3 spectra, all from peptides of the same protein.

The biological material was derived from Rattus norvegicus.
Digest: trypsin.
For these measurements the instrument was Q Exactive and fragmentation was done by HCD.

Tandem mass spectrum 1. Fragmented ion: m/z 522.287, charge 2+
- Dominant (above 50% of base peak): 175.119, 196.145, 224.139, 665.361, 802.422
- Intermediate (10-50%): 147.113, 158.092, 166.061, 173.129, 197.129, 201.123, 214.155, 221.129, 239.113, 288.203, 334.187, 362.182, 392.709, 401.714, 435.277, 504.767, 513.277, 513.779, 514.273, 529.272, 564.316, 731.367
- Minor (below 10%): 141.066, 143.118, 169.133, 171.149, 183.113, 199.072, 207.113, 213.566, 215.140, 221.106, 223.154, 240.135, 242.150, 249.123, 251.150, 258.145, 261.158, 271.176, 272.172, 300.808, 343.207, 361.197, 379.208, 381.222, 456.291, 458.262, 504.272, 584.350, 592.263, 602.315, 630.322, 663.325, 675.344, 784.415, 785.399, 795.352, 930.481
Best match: QLHTEFLR [99%]
Ion assignments:
175.12,y1
288.20,y2
564.32,y4
665.36,y5
802.42,y6
401.71,y6^2
458.26,y7^2
242.15,b2
379.21,b3
158.09,y1-17
271.18,y2-17
784.42,y6-18
785.40,y6-17
392.71,y6-18^2
224.14,b2-18
361.20,b3-18
362.18,b3-17
214.16,a2
513.28,precursor-18^2
223.15,internal LH-28
239.11,internal HT
251.15,internal LH
261.16,internal FL
513.78,precursor-18^2 13C

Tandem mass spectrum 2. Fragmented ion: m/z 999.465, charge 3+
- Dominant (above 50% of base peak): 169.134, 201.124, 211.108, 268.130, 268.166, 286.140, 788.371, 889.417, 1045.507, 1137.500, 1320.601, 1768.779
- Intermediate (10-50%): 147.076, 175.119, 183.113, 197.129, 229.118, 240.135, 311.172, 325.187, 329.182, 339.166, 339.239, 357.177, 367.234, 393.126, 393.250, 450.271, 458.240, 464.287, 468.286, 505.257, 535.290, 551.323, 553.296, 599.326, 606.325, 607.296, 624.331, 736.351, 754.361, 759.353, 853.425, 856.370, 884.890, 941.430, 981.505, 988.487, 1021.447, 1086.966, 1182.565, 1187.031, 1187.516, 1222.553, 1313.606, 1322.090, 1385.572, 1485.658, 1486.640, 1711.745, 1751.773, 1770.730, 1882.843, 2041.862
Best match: EVGAPVAVTMC[+57.0215]IGPEGDMHGVTPGEC[+57.0215]AVR [99%]
Ion assignments:
175.12,y1
505.26,y4
788.37,y7
889.42,y8
988.49,y9
1045.51,y10
1182.57,y11
1313.61,y12
1485.66,y14
1711.75,y16
856.37,y16^2
1768.78,y17
884.89,y17^2
941.43,y18^2
1021.45,y19^2
1086.97,y20^2
1137.50,y21^2
1187.03,y22^2
1222.55,y23^2
1320.60,y25^2
229.12,b2
286.14,b3
357.18,b4
553.30,b6
624.33,b7
211.11,b2-18
268.13,b3-18
339.17,b4-18
535.29,b6-18
606.33,b7-18
201.12,a2
329.18,a4
169.13,internal PV-28
197.13,internal PV
268.17,internal APV
325.19,internal VGAP
367.23,internal PVAV
393.13,internal TMC[+57.0215]

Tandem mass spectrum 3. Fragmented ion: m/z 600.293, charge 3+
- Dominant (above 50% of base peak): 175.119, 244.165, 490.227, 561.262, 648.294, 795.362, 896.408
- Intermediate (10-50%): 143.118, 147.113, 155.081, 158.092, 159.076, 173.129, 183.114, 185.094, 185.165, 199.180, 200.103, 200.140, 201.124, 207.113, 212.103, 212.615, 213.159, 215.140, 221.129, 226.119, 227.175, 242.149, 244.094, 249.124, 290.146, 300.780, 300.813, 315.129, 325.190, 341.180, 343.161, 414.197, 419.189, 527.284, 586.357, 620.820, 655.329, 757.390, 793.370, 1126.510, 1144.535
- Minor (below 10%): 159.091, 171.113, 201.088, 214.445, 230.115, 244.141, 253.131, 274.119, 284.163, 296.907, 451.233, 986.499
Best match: AGADVLQTFTFSAAEDR [99%]
Ion assignments:
175.12,y1
290.15,y2
419.19,y3
490.23,y4
561.26,y5
648.29,y6
795.36,y7
896.41,y8
1144.54,y10
200.10,b3
315.13,b4
414.20,b5
527.28,b6
158.09,y1-17
1126.51,y10-18
986.50,b10-18
159.08,internal SA
185.17,internal VL-28
201.09,internal AE
212.10,internal QT-18
213.16,internal VL
221.13,internal TF-28
230.12,internal QT
242.15,internal LQ
244.09,internal GAD
249.12,internal TF
343.16,internal GADV

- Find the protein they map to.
  S-methylmethionine--homocysteine S-methyltransferase BHMT2 (Bhmt2, Q68FT5).

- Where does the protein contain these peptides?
  QLHTEFLR (58-65), AGADVLQTFTFSAAEDR (66-82), EVGAPVAVTMCIGPEGDMHGVTPGECAVR (167-195).

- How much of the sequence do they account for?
  They cover 54 of 363 residues (15%).